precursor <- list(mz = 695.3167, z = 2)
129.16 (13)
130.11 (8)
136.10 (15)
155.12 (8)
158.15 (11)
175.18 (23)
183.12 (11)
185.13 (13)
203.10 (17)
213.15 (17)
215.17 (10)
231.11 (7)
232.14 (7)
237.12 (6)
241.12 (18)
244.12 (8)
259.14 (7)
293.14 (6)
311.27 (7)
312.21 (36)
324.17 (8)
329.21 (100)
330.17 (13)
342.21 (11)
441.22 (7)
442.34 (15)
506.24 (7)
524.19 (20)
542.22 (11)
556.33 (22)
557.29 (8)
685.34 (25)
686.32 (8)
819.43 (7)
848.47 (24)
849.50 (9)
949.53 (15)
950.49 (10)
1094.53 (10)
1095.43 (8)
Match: [Ammonia-loss]-QAEETYENIPGR (confident)
Modified residues: ammonia loss on the N-terminus
Monoisotopic mass: 1388.6208 Da
Matched intensity: 67%
Cleavages seen: 10 of 11
Protein match: Importin-5 (Ipo5, Q8BKC5)
Protein's organism: Mus musculus
Precursor neutral mass: 1388.619 Da
Fragment ions: imm. Y (136.10), a2 (155.12), y1-NH3 (158.15), y1 (175.18), b2 (183.12), y2-NH3 (215.17), y2 (232.14), y3-H2O (311.27), b3 (312.21), y3 (329.21), b4 (441.22), y4 (442.34), b5-H2O (524.19), b5 (542.22), y5 (556.33), y5 13C (557.29), y6 (685.34), y7 (848.47), y7 13C (849.50), y8 (949.53), y8 13C (950.49)

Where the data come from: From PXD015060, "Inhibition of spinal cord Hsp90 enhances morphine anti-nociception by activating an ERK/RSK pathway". The sample under study is from Mus musculus. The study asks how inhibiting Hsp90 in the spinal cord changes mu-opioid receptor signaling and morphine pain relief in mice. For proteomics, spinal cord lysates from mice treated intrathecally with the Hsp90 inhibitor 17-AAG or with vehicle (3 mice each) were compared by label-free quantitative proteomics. Experimental condition: material: spinal cord lysate; extract: SDS-PAGE gel slice, in-gel trypsin digest. Mass spectrometer: Orbitrap Fusion Lumos. Low-resolution MS/MS; allow 0.5 m/z on fragment masses.